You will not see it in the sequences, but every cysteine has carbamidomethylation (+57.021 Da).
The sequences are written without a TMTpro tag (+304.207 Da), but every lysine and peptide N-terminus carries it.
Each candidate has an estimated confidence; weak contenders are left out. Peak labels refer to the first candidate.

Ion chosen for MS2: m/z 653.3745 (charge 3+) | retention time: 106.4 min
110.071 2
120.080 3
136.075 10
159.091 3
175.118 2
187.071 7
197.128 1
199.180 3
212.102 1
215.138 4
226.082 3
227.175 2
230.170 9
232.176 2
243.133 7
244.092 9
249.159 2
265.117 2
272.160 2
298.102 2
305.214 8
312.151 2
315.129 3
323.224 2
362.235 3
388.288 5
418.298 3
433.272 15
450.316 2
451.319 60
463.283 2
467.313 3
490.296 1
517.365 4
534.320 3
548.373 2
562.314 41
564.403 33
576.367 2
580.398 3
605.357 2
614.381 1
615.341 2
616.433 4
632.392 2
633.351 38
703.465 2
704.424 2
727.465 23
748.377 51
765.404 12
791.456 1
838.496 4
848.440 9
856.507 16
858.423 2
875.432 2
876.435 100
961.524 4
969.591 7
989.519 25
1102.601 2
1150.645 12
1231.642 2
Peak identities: 451.319 (y1 +K) | 564.403 (y2 +L) | 727.465 (y3 +Y) | 856.507 (y4 +E) | 969.591 (y5 +I) | 362.235 (b1 +G) | 433.272 (b2 +A) | 562.314 (b3 +E) | 633.351 (b4 +A) | 748.377 (b5 +D) | 876.435 (b6 +Q) | 989.519 (b7 +I) | 1102.601 (b8 +I) | 1231.642 (b9 +E) | 838.496 (y4-H2O) | 615.341 (b4-H2O) | 858.423 (b6-H2O) | 534.320 (a3) | 605.357 (a4) | 848.440 (a6) | 961.524 (a7) | 187.071 (int. AD) | 199.180 (int. II-CO) | 215.138 (int. IE-CO) | 227.175 (int. II) | 243.133 (int. IE) | 244.092 (int. DQ) | 315.129 (int. ADQ) | 136.075 (immonium Y) | 305.214 (whole tag)
Plausible peptides:
1) GAEADQIIEYLK (prob. 0.99)
Modified residues: only the fixed ones
Molecular formula: C76[13C]14H146N16[15N]4O27
Theoretical neutral mass: 1957.1017 Da
Precursor error: -0.0 ppm
Cleavages seen: 11 of 11
Taxon: Mus musculus
Neutral mass: 1957.102 Da
Stretches of unproven order: none

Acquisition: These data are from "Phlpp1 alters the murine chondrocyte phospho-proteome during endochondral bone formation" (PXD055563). Sample species: Mus musculus. Sample conditions: material: chondrocytes; extract: total protein (unenriched); fraction: 11. Proteins were subjected to digestion with trypsin. The mass spectrometer was Orbitrap Fusion Lumos.